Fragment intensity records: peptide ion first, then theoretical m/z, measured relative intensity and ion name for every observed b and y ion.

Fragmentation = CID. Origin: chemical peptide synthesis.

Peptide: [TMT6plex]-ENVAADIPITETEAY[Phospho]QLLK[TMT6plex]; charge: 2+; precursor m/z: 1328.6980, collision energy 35
376.276	20	y1+
473.256	60	b2+
489.360	40	y2+
572.324	100	b3+
602.444	30	y3+
643.361	120	b4+
714.398	100	b5+
730.502	30	y4+
829.425	999	b6+
914.489	40	y13++
942.509	619	b7+
973.532	40	y5+
1039.562	30	b8+
1044.569	80	y6+
1092.574	10	y17++
1152.646	110	b9+
1253.694	50	b10+
1274.660	150	y8+
1382.736	50	b11+
1403.702	20	y9+
1483.784	20	b12+
1504.750	120	y10+
1612.827	50	b13+
1617.834	80	y11+
1683.864	20	b14+
1714.887	609	y12+
1827.971	230	y13+
1926.894	20	b15+
1942.998	50	y14+

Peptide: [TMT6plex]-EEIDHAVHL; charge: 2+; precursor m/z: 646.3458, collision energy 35
269.161	330	y2+
359.213	20	b1+
368.229	70	y3+
427.216	90	b5++
439.266	40	y4+
462.735	220	b6++
488.255	50	b2+
512.269	280	b7++
576.325	290	y5+
580.799	999	b8++
601.339	80	b3+
716.366	559	b4+
804.436	20	y7+
853.425	100	b5+
924.462	270	b6+
933.479	20	y8+
1023.531	839	b7+

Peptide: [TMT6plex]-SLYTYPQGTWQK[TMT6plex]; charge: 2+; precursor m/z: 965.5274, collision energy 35
317.202	50	b1+
376.276	70	y1+
430.286	100	b2+
504.334	70	y2+
537.301	10	y7++
593.350	190	b3+
690.414	100	y3+
694.397	280	b4+
791.461	40	y4+
848.483	130	y5+
857.461	450	b5+
976.541	20	y6+
1073.594	999	y7+
1082.572	60	b7+
1139.593	20	b8+
1236.657	210	y8+
1240.641	50	b9+
1337.705	200	y9+
1426.720	20	b10+
1500.768	90	y10+
1554.779	60	b11+
1613.853	30	y11+

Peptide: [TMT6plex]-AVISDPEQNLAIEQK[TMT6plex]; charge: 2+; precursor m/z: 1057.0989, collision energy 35
301.207	40	b1+
376.276	40	y1+
400.276	180	b2+
504.334	100	y2+
513.360	170	b3+
600.392	90	b4+
633.377	160	y3+
715.419	999	b5+
746.461	120	y4+
817.498	140	y5+
930.582	70	y6+
941.514	60	b7+
1044.625	30	y7+
1069.573	30	b8+
1172.684	80	y8+
1183.616	50	b9+
1296.700	70	b10+
1301.726	20	y9+
1367.737	90	b11+
1398.779	919	y10+
1480.821	80	b12+
1513.806	70	y11+
1600.838	130	y12+
1609.864	50	b13+
1713.922	70	y13+
1737.922	20	b14+
1812.990	30	y14+

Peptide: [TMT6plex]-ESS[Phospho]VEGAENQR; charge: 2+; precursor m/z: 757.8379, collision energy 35
303.178	330	y2+
309.154	60	y5++
337.664	40	y6++
359.213	190	b1+
402.186	90	y7++
417.220	340	y3+
446.245	140	b2+
451.720	130	y8++
535.219	70	y9++
546.263	290	y4+
578.735	130	y10++
613.243	380	b3+
617.300	160	y5+
674.322	869	y6+
712.312	999	b4+
803.364	380	y7+
841.354	270	b5+
898.376	20	b6+
902.433	689	y8+
969.413	140	b7+
1069.431	80	y9+
1098.455	110	b8+
1156.463	100	y10+
1212.498	100	b9+
1340.557	200	b10+

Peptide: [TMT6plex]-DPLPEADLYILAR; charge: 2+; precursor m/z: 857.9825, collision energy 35
345.197	649	b1+
359.240	10	y3+
442.250	70	b2+
472.324	20	y4+
555.334	330	b3+
580.819	50	y10++
635.388	50	y5+
748.472	739	y6+
781.429	160	b5+
863.499	30	y7+
934.536	170	y8+
967.493	559	b7+
1063.578	30	y9+
1080.578	90	b8+
1160.631	609	y10+
1243.641	70	b9+
1273.715	40	y11+
1356.725	60	b10+
1370.768	999	y12+
1469.809	40	b11+
1540.846	40	b12+

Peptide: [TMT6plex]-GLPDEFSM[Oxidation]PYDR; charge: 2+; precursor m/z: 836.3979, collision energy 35
287.192	150	b1+
400.276	470	b2+
550.262	190	y4+
612.355	999	b4+
697.297	30	y5+
741.398	240	b5+
888.466	100	b6+
931.398	140	y7+
975.498	130	b7+
1060.440	430	y8+
1122.534	200	b8+
1175.467	20	y9+
1272.520	370	y10+
1385.604	20	y11+
1497.677	220	b11+

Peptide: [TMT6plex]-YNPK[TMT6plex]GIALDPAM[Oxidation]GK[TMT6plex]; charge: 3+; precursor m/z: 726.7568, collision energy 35
374.715	40	y5++
376.276	20	y1+
393.234	40	b1+
432.228	10	y6++
433.297	70	y2+
481.297	50	b4++
507.276	60	b2+
509.808	40	b5++
566.350	150	b6++
580.333	40	y3+
601.869	160	b7++
651.370	20	y4+
658.411	180	b8++
715.924	999	b9++
748.422	669	y5+
764.450	30	b10++
799.969	90	b11++
836.497	70	y12++
863.449	60	y6+
873.487	30	b12++
893.518	60	y13++
901.997	10	b13++
976.534	40	y7+
1047.571	40	y8+
1131.693	10	b6+
1202.730	20	b7+
1315.814	20	b8+
1430.841	50	b9+

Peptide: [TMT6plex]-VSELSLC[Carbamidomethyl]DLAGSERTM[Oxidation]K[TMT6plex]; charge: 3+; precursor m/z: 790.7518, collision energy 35
329.239	214	b1+
376.276	143	y1+
390.734	143	y4++
416.271	71	b2+
545.313	285	b3+
624.359	71	y3+
658.397	214	b4+
745.429	214	b5+
813.413	71	y12++
856.929	214	y13++
858.513	214	b6+
913.471	285	y14++
924.472	71	b15++
977.992	71	y15++
996.535	71	y6+
997.990	71	b16++
1018.544	143	b7+
1021.508	571	y16++
1053.556	143	y7+
1133.571	999	b8+
1317.692	71	b10+

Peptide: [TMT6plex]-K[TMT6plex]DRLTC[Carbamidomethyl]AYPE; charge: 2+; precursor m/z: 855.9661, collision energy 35
245.113	20	y2+
408.177	30	y3+
562.756	30	y9++
587.428	60	b1+
616.863	70	b6++
639.244	20	y5+
652.381	400	b7++
702.455	260	b2+
733.913	999	b8++
782.440	210	b9++
1009.477	250	y8+
1072.688	10	b5+
1124.504	50	y9+
1303.756	40	b7+
1466.819	170	b8+

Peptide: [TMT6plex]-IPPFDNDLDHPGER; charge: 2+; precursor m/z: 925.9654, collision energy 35
343.254	230	b1+
361.183	20	y3+
440.307	10	b2+
458.236	100	y4+
595.295	999	y5+
684.428	20	b4+
697.351	20	b10++
706.315	20	y12++
710.322	20	y6+
745.878	100	b11++
754.842	949	y13++
774.388	20	b12++
799.455	230	b5+
823.406	190	y7+
838.910	40	b13++
913.498	20	b6+
1028.525	140	b7+
1052.476	240	y9+
1167.503	20	y10+
1256.636	679	b9+
1314.571	20	y11+
1393.695	70	b10+
1411.624	40	y12+
1490.748	50	b11+
1508.676	579	y13+
1676.812	40	b13+

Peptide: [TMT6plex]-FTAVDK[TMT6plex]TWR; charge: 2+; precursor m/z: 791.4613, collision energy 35
361.198	20	y2+
377.239	100	b1+
410.256	70	y4++
462.246	10	y3+
467.769	30	y5++
478.286	50	b2+
549.323	110	b3+
552.822	10	y7++
560.842	40	b6++
603.346	40	y8++
611.366	30	b7++
648.392	80	b4+
704.405	110	b8++
763.419	999	b5+
819.504	849	y4+
934.531	110	y5+
1033.599	60	y6+
1104.636	80	y7+
1120.677	20	b6+
1205.684	160	y8+
1221.724	30	b7+
1407.804	70	b8+

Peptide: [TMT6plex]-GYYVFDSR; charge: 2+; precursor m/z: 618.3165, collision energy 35
262.151	599	y2+
287.192	10	b1+
450.255	40	b2+
524.246	10	y4+
712.387	90	b4+
786.378	20	y6+
859.455	50	b5+
949.441	10	y7+
974.482	999	b6+
1061.514	30	b7+

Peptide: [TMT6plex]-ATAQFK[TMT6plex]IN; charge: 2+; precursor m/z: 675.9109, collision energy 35
301.207	130	b1+
375.739	180	y4++
402.255	140	b2+
473.292	130	b3+
475.287	30	y6++
525.811	10	y7++
553.342	999	b6++
601.351	200	b4+
603.403	160	y3+
609.884	929	b7++
748.419	90	b5+
750.471	120	y4+
878.530	100	y5+
949.567	150	y6+
1050.615	180	y7+
1105.677	30	b6+